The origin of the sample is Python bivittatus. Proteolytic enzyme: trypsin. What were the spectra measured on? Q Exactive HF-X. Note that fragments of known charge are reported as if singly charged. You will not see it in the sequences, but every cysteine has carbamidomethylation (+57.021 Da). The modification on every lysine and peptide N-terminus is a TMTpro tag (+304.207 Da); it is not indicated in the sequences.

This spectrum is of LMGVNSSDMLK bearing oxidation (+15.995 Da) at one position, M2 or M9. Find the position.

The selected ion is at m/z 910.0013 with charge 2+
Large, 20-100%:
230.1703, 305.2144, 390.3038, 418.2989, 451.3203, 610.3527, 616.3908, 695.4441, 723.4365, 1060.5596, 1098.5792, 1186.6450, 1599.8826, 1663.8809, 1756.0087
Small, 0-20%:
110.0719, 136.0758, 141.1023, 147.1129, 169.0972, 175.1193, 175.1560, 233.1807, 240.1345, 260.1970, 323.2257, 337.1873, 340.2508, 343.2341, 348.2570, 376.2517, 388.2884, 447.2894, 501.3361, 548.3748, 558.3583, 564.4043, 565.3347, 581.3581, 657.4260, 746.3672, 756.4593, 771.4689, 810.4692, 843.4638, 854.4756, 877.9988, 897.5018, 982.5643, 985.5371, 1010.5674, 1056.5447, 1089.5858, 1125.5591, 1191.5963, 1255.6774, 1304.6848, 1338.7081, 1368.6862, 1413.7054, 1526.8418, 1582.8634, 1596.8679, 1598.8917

M2 is the site: LM(ox)GVNSSDMLK. Modification at M2 explains y3 at 695.4441, y5 at 897.5018 and y7 at 1098.5792; modification at M9 does not.

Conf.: 99%
Peak labels:
  451.3203 y1
  564.4043 y2
  695.4441 y3
  810.4692 y4
  897.5018 y5
  1098.5792 y7
  418.2989 b1
  565.3347 b2
  1368.6862 b10
  501.3361 b2-CH4SO
  558.3583 b3-CH4SO
  657.4260 b4-CH4SO
  771.4689 b5-CH4SO
  1060.5596 b8-CH4SO
  1191.5963 b9-CH4SO
  1304.6848 b10-CH4SO
  390.3038 a1
  877.9988 parent-CH4SO^2+
  305.2144 cleaved tag